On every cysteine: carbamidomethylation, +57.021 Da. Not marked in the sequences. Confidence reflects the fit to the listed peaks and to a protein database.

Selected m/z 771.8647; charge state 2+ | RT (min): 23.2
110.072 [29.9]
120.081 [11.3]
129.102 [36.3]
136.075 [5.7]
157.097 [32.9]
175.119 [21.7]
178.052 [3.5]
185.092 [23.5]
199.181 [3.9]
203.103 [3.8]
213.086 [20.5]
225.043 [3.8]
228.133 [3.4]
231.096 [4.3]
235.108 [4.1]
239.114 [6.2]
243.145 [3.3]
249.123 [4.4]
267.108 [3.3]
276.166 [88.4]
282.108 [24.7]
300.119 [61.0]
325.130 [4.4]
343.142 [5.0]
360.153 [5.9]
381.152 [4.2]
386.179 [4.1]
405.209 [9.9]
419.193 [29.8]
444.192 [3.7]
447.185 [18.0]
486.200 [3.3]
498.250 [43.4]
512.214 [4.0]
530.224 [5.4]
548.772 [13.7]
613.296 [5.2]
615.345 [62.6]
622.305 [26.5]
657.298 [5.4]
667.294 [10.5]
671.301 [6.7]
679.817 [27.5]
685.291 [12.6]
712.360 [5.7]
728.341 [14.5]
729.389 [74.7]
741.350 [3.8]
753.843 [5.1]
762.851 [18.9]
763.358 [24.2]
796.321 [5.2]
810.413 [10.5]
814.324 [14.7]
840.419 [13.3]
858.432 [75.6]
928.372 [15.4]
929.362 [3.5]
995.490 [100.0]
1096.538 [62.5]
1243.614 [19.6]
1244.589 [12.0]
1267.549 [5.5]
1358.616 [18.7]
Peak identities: 175.12 [y(1) +R] | 276.17 [y(2) +T] | 405.21 [y(3) +E] | 615.35 [y(5) +PL] | 729.39 [y(6) +N] | 858.43 [y(7) +E] | 995.49 [y(8) +H] | 498.25 [y(8)^2+] | 1096.54 [y(9) +T] | 548.77 [y(9)^2+] | 1243.61 [y(10) +F] | 622.31 [y(10)^2+] | 1358.62 [y(11) +D] | 679.82 [y(11)^2+] | 728.34 [y(12)^2+ +P] | 185.09 [b(2) +SP] | 300.12 [b(3) +D] | 447.19 [b(4) +F] | 685.29 [b(6) +TH] | 814.32 [b(7) +E] | 928.37 [b(8) +N] | 1267.55 [b(11) +PLE] | 712.36 [y(6)-17] | 840.42 [y(7)-18] | 613.30 [y(10)-18^2+] | 671.30 [y(11)-17^2+] | 282.11 [b(3)-18] | 530.22 [b(5)-18] | 667.29 [b(6)-18] | 796.32 [b(7)-18] | 157.10 [a(2)] | 419.19 [a(4)] | 657.30 [a(6)] | 762.85 [precursor-18^2+] | 763.36 [precursor-17^2+] | 203.10 [ET-28 internal] | 213.09 [PD internal] | 231.10 [ET internal] | 239.11 [TH internal] | 249.12 [FT internal] | 267.11 [HE internal] | 360.15 [PDF internal] | 381.15 [HEN internal] | 386.18 [FTH internal] | 110.07 [H immonium] | 120.08 [F immonium]
Sequence: SPDFTHENPLETR (confident)
Monoisotopic mass: 1541.7110 Da; Error: +2.5 ppm; Explained intensity: 90%; Protein match: Sodium/potassium-transporting ATPase subunit alpha-4 (ATP1A4, Q13733); Precursor neutral mass: 1541.715 Da

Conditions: Sample origin: Homo sapiens. Conditions of this sample: material: ejaculated spermatozoa. Proteins were digested with trypsin. Precursor fragmentation: HCD.